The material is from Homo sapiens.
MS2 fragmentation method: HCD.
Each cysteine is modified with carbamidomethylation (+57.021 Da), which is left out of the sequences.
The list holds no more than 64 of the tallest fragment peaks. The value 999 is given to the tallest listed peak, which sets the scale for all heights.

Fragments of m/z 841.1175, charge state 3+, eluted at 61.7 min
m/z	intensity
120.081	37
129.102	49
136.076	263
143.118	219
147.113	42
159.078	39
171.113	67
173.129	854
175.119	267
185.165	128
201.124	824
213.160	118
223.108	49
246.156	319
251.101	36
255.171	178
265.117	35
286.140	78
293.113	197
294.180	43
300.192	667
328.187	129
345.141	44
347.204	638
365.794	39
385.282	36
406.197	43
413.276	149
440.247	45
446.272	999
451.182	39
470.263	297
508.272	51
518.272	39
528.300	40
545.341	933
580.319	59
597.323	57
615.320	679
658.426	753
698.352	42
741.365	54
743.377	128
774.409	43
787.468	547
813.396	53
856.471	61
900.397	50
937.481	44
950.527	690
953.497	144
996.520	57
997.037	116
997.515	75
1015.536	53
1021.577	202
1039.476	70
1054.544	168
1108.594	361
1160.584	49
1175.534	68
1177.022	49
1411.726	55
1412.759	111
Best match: SLVLDSALDRESVSVYELVVTAR
Confidence: 99%
Formula: C110H185N29O38
Monoisotopic mass: 2520.3435 Da
Mass error: -5.1 ppm
Bonds covered: 12 of 22
From protein: Protocadherin alpha-5 (PCDHA5, Q9Y5H7)
Precursor neutral mass: 2520.331 Da
Residues the ladder does not order: S1-L2, S6-V15
Matched peaks:
120.081	37	?
129.102	49	?
136.076	263	immonium Y
143.118	219	?
147.113	42	?
159.078	39	internal SA
171.113	67	?
173.129	854	a2
175.119	267	y1
185.165	128	internal LV-28
201.124	824	b2
213.160	118	internal LV
223.108	49	?
246.156	319	y2
251.101	36	?
255.171	178	?
265.117	35	internal YE-28
286.140	78	?
293.113	197	internal YE
294.180	43	?
300.192	667	b3
328.187	129	internal VLD
345.141	44	?
347.204	638	y3
365.794	39	?
385.282	36	a4
406.197	43	internal YEL
413.276	149	b4
440.247	45	?
446.272	999	y4
451.182	39	?
470.263	297	?
508.272	51	?
518.272	39	?
528.300	40	b5
545.341	933	y5
580.319	59	?
597.323	57	b6-18
615.320	679	?
658.426	753	y6
698.352	42	?
741.365	54	?
743.377	128	?
774.409	43	?
787.468	547	y7
813.396	53	?
856.471	61	?
900.397	50	?
937.481	44	?
950.527	690	y8
953.497	144	?
996.520	57	?
997.037	116	?
997.515	75	?
1015.536	53	?
1021.577	202	?
1039.476	70	?
1054.544	168	?
1108.594	361	?
1160.584	49	?
1175.534	68	?
1177.022	49	?
1411.726	55	?
1412.759	111	?